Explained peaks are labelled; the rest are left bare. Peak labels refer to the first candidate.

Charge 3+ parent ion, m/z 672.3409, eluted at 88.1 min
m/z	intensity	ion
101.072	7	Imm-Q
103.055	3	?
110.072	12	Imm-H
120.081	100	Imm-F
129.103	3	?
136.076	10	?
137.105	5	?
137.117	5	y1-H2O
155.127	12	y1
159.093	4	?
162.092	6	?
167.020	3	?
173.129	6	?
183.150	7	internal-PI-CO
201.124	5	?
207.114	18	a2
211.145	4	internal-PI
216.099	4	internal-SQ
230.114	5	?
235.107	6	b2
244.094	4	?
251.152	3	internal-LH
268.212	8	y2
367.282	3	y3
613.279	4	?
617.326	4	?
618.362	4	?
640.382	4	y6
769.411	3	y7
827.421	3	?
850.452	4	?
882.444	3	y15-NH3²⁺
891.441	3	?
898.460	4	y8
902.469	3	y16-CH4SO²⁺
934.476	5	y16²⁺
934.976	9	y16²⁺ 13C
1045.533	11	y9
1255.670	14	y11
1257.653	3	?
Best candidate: FSQM[Oxidation]LHPIFEEASDVIK[Label:13C(6)15N(2)]
Confidence in the match: 0.99
PTMs: oxidation on M4 and a heavy SILAC label on K17
Chemical formula: C85[13C]6H139N19[15N]2O28S
Theoretical neutral mass: 2013.9961 Da
Matched intensity: 75%
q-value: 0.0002
Neutral mass: 2014.001 Da

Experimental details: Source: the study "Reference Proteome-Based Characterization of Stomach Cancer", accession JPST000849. Biological source: Homo sapiens. Sample details: strain: SNU-16; material: cells; health: stomach cancer; fraction: fraction 6. Protease used: trypsin. Instrument: Q Exactive; fragmentation: HCD.